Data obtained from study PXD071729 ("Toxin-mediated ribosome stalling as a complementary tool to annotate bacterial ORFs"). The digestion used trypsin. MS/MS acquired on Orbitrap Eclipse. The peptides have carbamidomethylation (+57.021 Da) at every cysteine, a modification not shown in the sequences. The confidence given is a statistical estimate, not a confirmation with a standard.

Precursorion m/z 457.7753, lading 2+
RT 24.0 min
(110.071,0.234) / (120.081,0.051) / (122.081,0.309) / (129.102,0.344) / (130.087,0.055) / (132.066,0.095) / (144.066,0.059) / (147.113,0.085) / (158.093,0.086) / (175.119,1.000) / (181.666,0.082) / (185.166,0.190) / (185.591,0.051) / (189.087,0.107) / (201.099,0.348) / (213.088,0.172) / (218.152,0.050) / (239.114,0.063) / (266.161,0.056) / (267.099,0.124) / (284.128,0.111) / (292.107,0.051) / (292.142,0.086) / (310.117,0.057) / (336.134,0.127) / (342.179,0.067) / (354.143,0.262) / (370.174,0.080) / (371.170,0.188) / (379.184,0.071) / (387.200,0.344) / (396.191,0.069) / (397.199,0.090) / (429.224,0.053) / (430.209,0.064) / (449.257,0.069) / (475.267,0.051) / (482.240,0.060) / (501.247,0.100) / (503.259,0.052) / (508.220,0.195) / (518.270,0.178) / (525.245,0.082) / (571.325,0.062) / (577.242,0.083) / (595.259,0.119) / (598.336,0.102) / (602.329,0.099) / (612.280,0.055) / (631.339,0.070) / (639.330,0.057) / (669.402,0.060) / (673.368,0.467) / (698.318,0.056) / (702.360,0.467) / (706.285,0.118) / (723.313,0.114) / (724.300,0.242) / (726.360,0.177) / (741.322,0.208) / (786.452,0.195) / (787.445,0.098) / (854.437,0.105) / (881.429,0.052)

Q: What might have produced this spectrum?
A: KLAAATPSR (very high)

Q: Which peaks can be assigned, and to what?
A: 158.093 (y1-NH3); 175.119 (y1); 342.179 (y3-NH3); 449.257 (prec-NH3^2); 602.329 (y6); 673.368 (y7); 786.452 (y8)

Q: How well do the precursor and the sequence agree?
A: With a calculated m/z of 457.7745, the error comes to +1.7 ppm.

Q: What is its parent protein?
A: Probable sugar transferase (Rv1516c, P71795), residues 311 to 319.

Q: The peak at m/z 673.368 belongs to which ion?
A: Peak m/z 673.368 -> y7: the last 7 residues (AAATPSR), charge 1+.

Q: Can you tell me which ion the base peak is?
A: The identity of the m/z 175.119 peak is y1: the last residue (R), charge 1+.